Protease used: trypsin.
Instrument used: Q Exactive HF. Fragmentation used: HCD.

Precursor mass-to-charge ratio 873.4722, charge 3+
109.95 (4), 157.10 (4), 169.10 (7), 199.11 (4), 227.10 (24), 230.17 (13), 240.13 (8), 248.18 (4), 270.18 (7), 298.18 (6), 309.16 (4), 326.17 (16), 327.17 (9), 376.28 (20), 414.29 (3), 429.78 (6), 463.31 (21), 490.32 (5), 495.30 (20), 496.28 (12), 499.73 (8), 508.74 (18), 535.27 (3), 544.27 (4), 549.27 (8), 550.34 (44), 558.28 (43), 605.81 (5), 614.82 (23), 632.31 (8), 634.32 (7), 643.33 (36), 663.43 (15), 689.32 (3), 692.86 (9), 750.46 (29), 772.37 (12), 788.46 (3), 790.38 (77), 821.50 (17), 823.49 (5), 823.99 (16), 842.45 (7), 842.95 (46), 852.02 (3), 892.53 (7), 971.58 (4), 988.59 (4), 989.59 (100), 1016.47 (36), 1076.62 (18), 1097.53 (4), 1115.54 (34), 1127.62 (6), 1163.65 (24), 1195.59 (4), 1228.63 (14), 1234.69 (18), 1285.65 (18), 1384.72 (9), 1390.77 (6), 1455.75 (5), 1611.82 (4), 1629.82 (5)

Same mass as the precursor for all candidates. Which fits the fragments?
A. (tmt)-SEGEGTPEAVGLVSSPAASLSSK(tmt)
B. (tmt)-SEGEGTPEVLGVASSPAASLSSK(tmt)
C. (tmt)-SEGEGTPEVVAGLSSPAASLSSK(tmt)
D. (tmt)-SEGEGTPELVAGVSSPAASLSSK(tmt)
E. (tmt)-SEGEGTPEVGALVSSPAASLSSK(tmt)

(tmt)-SEGEGTPEVLGVASSPAASLSSK(tmt) (B). Matched b and y ions by option: 17 for A, 23 for B, 19 for C, 19 for D and 18 for E.

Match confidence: 99%
Fragment matches: 157.10 [GV internal]; 169.10 [PA internal]; 199.11 [TP internal]; 227.10 [PE internal]; 230.17 [tag ion]; 240.13 [PAA internal]; 270.18 [VLG internal]; 326.17 [PEV internal]; 327.17 [SPAA internal]; 376.28 [y1]; 463.31 [y2]; 495.30 [y8 2+]; 496.28 [PEVLG internal]; 550.34 [y3]; 632.31 [b4]; 663.43 [y4]; 689.32 [b5]; 750.46 [y5]; 772.37 [b6-H2O]; 790.38 [b6]; 821.50 [y6]; 892.53 [y7]; 971.58 [y8-H2O]; 989.59 [y8]; 1016.47 [b8]; 1076.62 [y9]; 1097.53 [b9-H2O]; 1115.54 [b9]; 1163.65 [y10]; 1228.63 [b10]; 1234.69 [y11]; 1285.65 [b11]; 1384.72 [b12]; 1390.77 [y13]; 1455.75 [b13]; 1611.82 [b15-H2O]; 1629.82 [b15]